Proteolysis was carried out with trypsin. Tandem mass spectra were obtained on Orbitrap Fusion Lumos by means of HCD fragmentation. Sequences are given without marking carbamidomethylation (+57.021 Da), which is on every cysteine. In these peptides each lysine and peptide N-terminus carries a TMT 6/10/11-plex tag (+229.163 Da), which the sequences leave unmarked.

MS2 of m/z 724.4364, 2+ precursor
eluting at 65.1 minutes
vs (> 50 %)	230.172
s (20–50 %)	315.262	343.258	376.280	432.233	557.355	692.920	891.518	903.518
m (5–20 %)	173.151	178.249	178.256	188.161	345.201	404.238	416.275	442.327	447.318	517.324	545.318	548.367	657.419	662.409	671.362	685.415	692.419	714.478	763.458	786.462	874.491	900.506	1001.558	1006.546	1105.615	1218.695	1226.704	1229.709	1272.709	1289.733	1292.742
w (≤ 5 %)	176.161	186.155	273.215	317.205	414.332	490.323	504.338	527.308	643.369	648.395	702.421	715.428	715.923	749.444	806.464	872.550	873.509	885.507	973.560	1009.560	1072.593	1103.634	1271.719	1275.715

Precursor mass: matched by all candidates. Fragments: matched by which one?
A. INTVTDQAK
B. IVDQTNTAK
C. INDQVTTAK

B: IVDQTNTAK.

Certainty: firm, 99%
Matched peaks: 230.172 tag ion, 315.262 a(1)+, 343.258 b(1)+, 376.280 y(1)+, 414.332 a(2)+, 442.327 b(2)+, 447.318 y(2)+, 548.367 y(3)+, 557.355 b(3)+, 657.419 a(4)+, 662.409 y(4)+, 685.415 b(4)+, 715.428 prec-H2O++, 715.923 prec-NH3++, 763.458 y(5)+, 786.462 b(5)+, 873.509 y(6)-H2O+, 874.491 y(6)-NH3+, 891.518 y(6)+, 900.506 b(6)+, 973.560 a(7)+, 1001.558 b(7)+, 1006.546 y(7)+, 1072.593 b(8)+, 1105.615 y(8)+